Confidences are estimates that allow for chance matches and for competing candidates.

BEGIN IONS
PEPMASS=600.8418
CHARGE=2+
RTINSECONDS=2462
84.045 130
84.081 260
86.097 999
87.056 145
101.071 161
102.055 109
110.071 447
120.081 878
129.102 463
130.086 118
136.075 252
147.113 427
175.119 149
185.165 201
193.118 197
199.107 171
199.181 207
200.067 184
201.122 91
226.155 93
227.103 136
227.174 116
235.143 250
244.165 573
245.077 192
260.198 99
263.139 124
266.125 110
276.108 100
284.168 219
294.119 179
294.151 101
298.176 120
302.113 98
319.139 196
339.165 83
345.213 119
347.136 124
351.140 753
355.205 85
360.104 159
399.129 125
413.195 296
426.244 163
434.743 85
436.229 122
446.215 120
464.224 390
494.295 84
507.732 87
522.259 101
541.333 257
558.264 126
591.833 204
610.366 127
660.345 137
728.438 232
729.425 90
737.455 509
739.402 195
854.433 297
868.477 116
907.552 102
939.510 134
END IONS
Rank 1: (fo)-QHGIPVPVTPK (0.90)
Chemical formula: C55H89N15O15
Theoretical neutral mass: 1199.6663 Da
Cleavages seen: 7 of 10
Source protein: Argininosuccinate synthase (ASS1, P14568)
Taxon: Bos taurus
Measured neutral mass: 1199.669 Da
Order not shown by the fragments: Q1-H2, P5-V6, P7-V8
Fragment matches: 84.045 -> Q-NH3 immonium, 84.081 -> K-NH3 immonium, 86.097 -> L/I immonium, 101.071 -> Q immonium, 110.071 -> H immonium, 129.102 -> y1-H2O, 130.086 -> y1-NH3, 147.113 -> y1, 199.107 -> internal-TP, 201.122 -> internal-VT, 226.155 -> y2-H2O, 244.165 -> y2, 266.125 -> a2, 276.108 -> b2-H2O, 294.119 -> b2, 298.176 -> internal-PVT, 345.213 -> y3, 351.140 -> b3, 436.229 -> a4, 446.215 -> b4-H2O, 464.224 -> b4, 494.295 -> internal-PVPVT, 541.333 -> y5, 591.833 -> precursor-H2O++, 660.345 -> b6, 737.455 -> y7, 907.552 -> y9, 939.510 -> b9-H2O

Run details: This sample is of Bos taurus origin. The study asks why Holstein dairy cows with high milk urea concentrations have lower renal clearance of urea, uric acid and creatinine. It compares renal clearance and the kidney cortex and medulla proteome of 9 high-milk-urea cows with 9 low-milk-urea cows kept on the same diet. The sample: strain: German Holstein; material: kidney cortex and medulla; medium: total mixed ration, 15% crude protein. Peptides were produced with trypsin as the protease. Spectra from Q Exactive HF.